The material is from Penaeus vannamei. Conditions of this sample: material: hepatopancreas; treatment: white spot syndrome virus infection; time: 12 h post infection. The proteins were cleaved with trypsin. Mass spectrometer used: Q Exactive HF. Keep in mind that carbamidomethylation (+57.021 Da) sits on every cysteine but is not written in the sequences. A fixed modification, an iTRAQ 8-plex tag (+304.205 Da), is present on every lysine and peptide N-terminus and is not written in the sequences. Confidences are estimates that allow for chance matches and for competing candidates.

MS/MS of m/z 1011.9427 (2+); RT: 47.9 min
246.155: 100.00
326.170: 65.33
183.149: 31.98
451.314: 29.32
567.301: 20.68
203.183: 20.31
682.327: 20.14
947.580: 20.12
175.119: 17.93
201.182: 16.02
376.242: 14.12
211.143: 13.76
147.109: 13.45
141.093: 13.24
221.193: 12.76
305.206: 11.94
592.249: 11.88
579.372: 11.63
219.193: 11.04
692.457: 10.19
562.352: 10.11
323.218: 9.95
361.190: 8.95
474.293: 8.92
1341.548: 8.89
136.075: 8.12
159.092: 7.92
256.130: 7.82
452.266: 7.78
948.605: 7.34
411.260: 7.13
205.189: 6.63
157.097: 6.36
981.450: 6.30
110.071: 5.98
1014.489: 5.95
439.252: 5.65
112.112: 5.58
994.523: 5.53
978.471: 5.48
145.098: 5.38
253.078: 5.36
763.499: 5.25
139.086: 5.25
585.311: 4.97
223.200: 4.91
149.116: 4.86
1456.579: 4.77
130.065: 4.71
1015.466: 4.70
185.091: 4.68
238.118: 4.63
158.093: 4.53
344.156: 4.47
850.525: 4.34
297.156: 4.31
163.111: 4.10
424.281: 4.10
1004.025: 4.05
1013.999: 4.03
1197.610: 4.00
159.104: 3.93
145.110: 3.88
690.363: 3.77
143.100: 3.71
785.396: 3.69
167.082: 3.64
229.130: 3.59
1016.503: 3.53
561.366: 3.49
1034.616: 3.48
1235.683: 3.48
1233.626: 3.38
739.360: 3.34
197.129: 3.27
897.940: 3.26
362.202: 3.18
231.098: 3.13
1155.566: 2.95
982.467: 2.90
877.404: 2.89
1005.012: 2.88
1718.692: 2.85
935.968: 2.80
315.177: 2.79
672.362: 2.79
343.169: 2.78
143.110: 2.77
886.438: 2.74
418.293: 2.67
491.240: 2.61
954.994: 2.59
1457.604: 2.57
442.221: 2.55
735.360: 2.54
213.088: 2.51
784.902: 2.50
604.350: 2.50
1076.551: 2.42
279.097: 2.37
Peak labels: y1-NH3 (158.093), y1 (175.119), y2-NH3 (229.130), y2 (246.155), y3-H2O (343.169), y3-NH3 (344.156), y3 (361.190), a1 (424.281), b2 (567.301), y5 (592.249), b3 (682.327), b4 (739.360), b5 (886.438), b6 (1015.466), y12 (1341.548), y13 (1456.579)
Candidates, best first: {"FDN[Deamidated]GFEMGLDCAN[Deamidated]AR": "99%"}
Modifications: deamidation on N3 and deamidation on N13
Chemical formula: C78[13C]7H127N22[15N]O30S2
Theoretical neutral mass: 2021.8766 Da
Bond coverage: 9 of 14
Source protein: Lipocalin/cytosolic fatty-acid binding domain-containing protein (C7M84_008704, A0A3R7QN91)
Protein's organism: Penaeus vannamei
Observed mass: 2021.871 Da
Order not shown by the fragments: F1-D2, M7-D10, C11-A12